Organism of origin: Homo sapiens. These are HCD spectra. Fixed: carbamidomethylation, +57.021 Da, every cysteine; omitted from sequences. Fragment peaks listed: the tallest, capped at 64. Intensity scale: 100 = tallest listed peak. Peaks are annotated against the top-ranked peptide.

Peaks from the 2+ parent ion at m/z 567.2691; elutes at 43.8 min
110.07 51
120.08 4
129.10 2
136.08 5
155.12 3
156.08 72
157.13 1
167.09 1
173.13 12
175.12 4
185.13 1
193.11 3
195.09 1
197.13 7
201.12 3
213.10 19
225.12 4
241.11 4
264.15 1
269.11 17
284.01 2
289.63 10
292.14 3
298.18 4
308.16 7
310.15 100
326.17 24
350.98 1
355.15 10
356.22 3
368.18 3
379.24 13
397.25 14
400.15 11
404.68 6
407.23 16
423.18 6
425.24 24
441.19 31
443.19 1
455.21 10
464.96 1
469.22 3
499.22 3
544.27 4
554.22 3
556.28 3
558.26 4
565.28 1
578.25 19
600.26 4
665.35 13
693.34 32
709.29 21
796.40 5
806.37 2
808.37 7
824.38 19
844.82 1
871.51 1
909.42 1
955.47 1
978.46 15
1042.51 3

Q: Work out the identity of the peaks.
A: 156.08 (y1 +H) | 213.10 (y2 +G) | 310.15 (y3 +P) | 441.19 (y4 +M) | 578.25 (y5 +H) | 289.63 (y5++) | 709.29 (y6 +M) | 355.15 (y6++) | 808.37 (y7 +V) | 404.68 (y7++) | 909.42 (y8 +T) | 455.21 (y8++) | 225.12 (b2 +[Gln->pyro-Glu]-QL) | 326.17 (b3 +T) | 425.24 (b4 +V) | 556.28 (b5 +M) | 693.34 (b6 +H) | 824.38 (b7 +M) | 978.46 (b9 +PG) | 195.09 (y2-H2O) | 292.14 (y3-H2O) | 423.18 (y4-H2O) | 308.16 (b3-H2O) | 407.23 (b4-H2O) | 806.37 (b7-H2O) | 197.13 (a2) | 298.18 (a3) | 397.25 (a4) | 665.35 (a6) | 558.26 (parent-H2O++) | 173.13 (internal TV-CO) | 201.12 (internal TV) | 241.11 (internal MH-CO) | 269.11 (internal MH) | 368.18 (internal VMH) | 400.15 (internal MHM) | 469.22 (internal TVMH) | 499.22 (internal VMHM) | 110.07 (Imm-H)

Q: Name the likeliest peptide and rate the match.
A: [Gln->pyro-Glu]-QLTVMHMPGH
Conf.: high
Next best: -

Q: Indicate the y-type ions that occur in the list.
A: y1, y2, y3, y4, y5, y6, y7 and y8.

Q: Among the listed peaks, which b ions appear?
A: b2, b3, b4, b5, b6, b7 and b9.